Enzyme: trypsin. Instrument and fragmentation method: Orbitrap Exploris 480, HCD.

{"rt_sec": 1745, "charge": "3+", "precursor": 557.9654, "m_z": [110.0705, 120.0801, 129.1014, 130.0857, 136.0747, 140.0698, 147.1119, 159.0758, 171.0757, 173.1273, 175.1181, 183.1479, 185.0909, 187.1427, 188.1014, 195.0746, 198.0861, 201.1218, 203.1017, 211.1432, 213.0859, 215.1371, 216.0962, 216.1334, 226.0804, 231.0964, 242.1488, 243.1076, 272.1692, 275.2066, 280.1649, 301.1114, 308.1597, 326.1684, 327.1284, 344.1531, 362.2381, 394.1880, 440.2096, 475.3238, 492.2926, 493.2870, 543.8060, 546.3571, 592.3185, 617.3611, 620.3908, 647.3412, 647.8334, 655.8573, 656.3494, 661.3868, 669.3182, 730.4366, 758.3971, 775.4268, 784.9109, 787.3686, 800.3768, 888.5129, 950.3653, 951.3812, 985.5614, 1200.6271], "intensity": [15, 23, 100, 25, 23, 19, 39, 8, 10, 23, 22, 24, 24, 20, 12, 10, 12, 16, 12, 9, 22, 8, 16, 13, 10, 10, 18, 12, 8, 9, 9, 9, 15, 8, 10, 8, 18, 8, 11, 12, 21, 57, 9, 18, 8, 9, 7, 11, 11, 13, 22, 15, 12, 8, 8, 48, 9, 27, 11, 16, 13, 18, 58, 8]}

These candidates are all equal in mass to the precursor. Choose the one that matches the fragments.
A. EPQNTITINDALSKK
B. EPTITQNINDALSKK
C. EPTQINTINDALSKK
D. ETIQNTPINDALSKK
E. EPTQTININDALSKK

ETIQNTPINDALSKK (D). For the b and y ions, the match counts are 8 for A, 8 for B, 8 for C, 12 for D and 8 for E.

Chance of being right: 99%
Peak annotations: 147.1119 (y1); 275.2066 (y2); 362.2381 (y3); 475.3238 (y4); 546.3571 (y5); 661.3868 (y6); 775.4268 (y7); 888.5129 (y8); 985.5614 (y9); 493.2870 (y9++); 543.8060 (y10++); 231.0964 (b2); 129.1014 (y1-H2O); 130.0857 (y1-NH3); 758.3971 (y7-NH3); 592.3185 (y11-NH3++); 655.8573 (y12-H2O++); 656.3494 (y12-NH3++); 213.0859 (b2-H2O); 326.1684 (b3-H2O); 669.3182 (b6-H2O); 203.1017 (a2); 301.1114 (int. NDA); 344.1531 (int. QNT); 440.2096 (int. PIND)